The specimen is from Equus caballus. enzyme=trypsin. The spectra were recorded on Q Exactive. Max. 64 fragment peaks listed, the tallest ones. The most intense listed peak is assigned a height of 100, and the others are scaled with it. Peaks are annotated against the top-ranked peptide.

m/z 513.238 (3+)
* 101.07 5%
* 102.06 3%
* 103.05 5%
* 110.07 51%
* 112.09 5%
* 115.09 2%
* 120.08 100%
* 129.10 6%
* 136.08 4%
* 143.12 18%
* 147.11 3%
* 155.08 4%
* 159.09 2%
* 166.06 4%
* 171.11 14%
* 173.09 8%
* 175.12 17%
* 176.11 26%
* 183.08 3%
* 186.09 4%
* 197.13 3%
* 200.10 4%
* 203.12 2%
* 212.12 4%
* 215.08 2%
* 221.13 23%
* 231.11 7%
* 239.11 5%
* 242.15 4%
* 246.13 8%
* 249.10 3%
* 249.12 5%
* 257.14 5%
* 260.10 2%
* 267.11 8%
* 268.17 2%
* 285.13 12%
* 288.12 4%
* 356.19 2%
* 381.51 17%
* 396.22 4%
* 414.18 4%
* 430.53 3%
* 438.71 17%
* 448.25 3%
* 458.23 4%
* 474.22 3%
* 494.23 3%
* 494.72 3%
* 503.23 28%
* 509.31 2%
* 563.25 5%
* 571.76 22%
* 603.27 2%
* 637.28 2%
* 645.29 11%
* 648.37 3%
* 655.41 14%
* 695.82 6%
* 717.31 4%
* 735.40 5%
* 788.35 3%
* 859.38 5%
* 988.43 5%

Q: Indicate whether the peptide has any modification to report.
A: Yes. To be listed: carbamidomethylation on C10.

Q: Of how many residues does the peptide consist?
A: Its length is 12 residues.

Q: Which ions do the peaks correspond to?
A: 175.12 y1 +R, 246.13 y3²⁺ +C(cam)R, 438.71 y7²⁺, 503.23 y8²⁺ +E, 571.76 y9²⁺ +H, 381.51 y9³⁺, 645.29 y10²⁺ +F, 430.53 y10³⁺, 695.82 y11²⁺ +T, 249.12 b2 +FT, 474.22 y3-NH3, 603.27 y4-NH3, 717.31 y5-NH3, 788.35 y6-NH3, 859.38 y7-NH3, 988.43 y8-NH3, 494.23 y8-H2O²⁺, 494.72 y8-NH3²⁺, 563.25 y9-NH3²⁺, 231.11 b2-H2O, 221.13 a2, 239.11 int. HE-CO, 249.10 int. HE-H2O, 257.14 int. FH-CO, 267.11 int. HE, 285.13 int. FH, 414.18 int. FHE, 102.06 E immonium, 110.07 H immonium, 112.09 R-NH3 immonium, 120.08 F immonium

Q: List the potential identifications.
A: FTFHEAANEC(cam)RR
Posterior probability: 99%
Lower-ranked matches: none in contention